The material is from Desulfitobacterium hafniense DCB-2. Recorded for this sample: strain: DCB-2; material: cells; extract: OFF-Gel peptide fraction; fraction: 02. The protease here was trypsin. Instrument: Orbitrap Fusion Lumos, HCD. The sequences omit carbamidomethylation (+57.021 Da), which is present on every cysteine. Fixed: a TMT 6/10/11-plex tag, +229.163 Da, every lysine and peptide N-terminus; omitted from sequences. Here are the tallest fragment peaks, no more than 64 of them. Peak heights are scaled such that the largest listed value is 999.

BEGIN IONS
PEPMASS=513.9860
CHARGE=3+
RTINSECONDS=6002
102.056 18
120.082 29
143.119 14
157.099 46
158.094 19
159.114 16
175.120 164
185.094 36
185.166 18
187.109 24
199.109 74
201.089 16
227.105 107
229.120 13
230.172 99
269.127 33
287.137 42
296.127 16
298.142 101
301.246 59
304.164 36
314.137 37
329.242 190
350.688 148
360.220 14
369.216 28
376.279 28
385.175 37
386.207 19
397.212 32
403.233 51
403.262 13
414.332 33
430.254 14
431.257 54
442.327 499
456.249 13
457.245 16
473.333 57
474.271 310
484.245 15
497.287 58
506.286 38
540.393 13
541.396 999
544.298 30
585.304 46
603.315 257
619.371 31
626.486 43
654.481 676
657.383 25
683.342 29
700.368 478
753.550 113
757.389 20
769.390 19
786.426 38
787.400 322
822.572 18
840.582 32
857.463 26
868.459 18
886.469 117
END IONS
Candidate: VLVIVSPEAVER, 99%
PTMs: only the fixed ones | Molecular formula: C67[13C]4H123N16[15N]O20 | Precursor mass error: +8.2 ppm | Matched intensity: 90% | Bond coverage: 11 of 11 | Order not shown by the fragments: none
Assigned peaks: 541.396 is b3, 654.481 is b4, 442.327 is b2, 700.368 is y6, 787.400 is y7, 474.271 is y4, 603.315 is y5, 329.242 is b1, 175.120 is y1, 350.688 is y6²⁺, 886.469 is y8, 753.550 is b5, 227.105 is int PE, 298.142 is int PEA, 230.172 is intact tag, 199.109 is int PE-CO, 301.246 is a1, 403.233 is y3, 585.304 is y5-H2O, 157.099 is int SP-CO, 626.486 is a4, 287.137 is y2-NH3, 385.175 is int SPEA, 314.137 is int SPE, 185.094 is int SP, 304.164 is y2, 414.332 is a2, 397.212 is int PEAV, 840.582 is b6, 683.342 is y6-NH3, 187.109 is int VS, 386.207 is y3-NH3, 158.094 is y1-NH3, 769.390 is y7-H2O, 102.056 is imm. E, 868.459 is y8-H2O, 822.572 is b6-H2O, 457.245 is y4-NH3, 201.089 is int EA, 159.114 is int VS-CO, 296.127 is int SPE-H2O, 229.120 is int VE